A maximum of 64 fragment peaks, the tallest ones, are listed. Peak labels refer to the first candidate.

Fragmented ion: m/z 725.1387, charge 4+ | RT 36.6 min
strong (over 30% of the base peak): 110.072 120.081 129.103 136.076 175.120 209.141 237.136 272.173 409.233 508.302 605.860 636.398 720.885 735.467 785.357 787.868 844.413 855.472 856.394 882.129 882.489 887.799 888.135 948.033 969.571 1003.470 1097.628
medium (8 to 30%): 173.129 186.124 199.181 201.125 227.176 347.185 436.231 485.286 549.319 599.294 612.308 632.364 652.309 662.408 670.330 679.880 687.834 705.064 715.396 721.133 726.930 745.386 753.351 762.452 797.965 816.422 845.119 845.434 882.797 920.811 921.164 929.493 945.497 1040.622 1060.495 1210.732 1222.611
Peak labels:
175.12: y1 +R
272.17: y2 +P
409.23: y3 +H
508.30: y4 +V
636.40: y5 +K
735.47: y6 +V
969.57: y8 +SF
485.29: y8++
1040.62: y9 +A
1097.63: y10 +G
549.32: y10++
1210.73: y11 +L
605.86: y11++
662.41: y12++ +I
726.93: y13++ +E
762.45: y14++ +A
797.97: y15++ +A
855.47: y16++ +D
948.03: y18++ +GK
632.36: y18+++
705.06: y20+++ +AF
845.12: y24+++
887.80: y25+++ +Q
920.81: y26+++ +V
237.14: b2 +HV
436.23: b4 +QA
599.29: b5 +Y
670.33: b6 +A
785.36: b7 +D
856.39: b8 +A
1003.47: b9 +F
1060.50: b10 +G
652.31: b12++ +KD
687.83: b13++ +A
787.87: b15++ +AE
844.41: b16++ +I
347.19: b3-H2O
209.14: a2
720.89: prec-NH3++++
186.12: int(GK)
199.18: int(IL-CO)
227.18: int(IL)
110.07: imm(H)
120.08: imm(F)
136.08: imm(Y)
721.13: prec-NH3++++ isotope
888.14: y25+++ isotope
First choice: HVQAYADAFGKDAAEILGASFVKVHPR
Reliability: high
Other possibilities: -
Calculated monoisotopic mass: 2896.4984 Da | Error: +9.4 ppm | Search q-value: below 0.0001 | Protein: Glutamate synthase alpha subunit C-terminal domain-containing protein (DVU_1821, Q72B18) | Precursor neutral mass: 2896.526 Da

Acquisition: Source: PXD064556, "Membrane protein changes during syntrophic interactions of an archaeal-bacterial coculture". Species listed for the study: Nitratidesulfovibrio vulgaris str. Hildenborough and Methanococcus maripaludis S2. Sample conditions: material: whole cells; medium: CCMA medium, anaerobic, 37 °C; time: stationary phase. Protein digestion was performed with trypsin. Setup: Orbitrap Exploris 480, HCD.